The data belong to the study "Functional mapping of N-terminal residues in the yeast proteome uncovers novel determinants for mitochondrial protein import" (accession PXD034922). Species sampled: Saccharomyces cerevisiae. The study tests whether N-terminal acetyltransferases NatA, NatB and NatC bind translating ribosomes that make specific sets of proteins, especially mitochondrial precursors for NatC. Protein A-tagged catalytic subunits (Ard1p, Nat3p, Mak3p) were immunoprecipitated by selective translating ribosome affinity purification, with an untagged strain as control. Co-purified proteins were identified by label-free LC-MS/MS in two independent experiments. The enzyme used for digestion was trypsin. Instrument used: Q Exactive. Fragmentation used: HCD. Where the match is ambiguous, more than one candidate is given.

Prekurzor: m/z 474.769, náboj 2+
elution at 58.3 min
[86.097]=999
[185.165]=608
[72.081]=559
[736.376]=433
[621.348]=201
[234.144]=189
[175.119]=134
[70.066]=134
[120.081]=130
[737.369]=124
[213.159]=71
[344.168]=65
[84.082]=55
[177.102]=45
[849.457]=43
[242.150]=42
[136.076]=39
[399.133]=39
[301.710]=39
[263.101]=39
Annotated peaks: 175.12 = y1 +R, 621.35 = y4 +FLW, 736.38 = y5 +D, 849.46 = y6 +I, 213.16 = b2 +VI, 344.17 = y2-NH3, 185.17 = a2, 263.10 = int(DF), 72.08 = imm. V, 86.10 = imm. L/I, 120.08 = imm. F
Ranked matches:
- VIDFLWR, 98%
Mods: none
Theoretical neutral mass: 947.5229 Da
Share of listed intensity explained: 82%
Cleavages seen: 4 of 6
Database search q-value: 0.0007
Protein: Maintenance of telomere capping protein 5 (MTC5, Q03897)
Measured neutral mass: 947.523 Da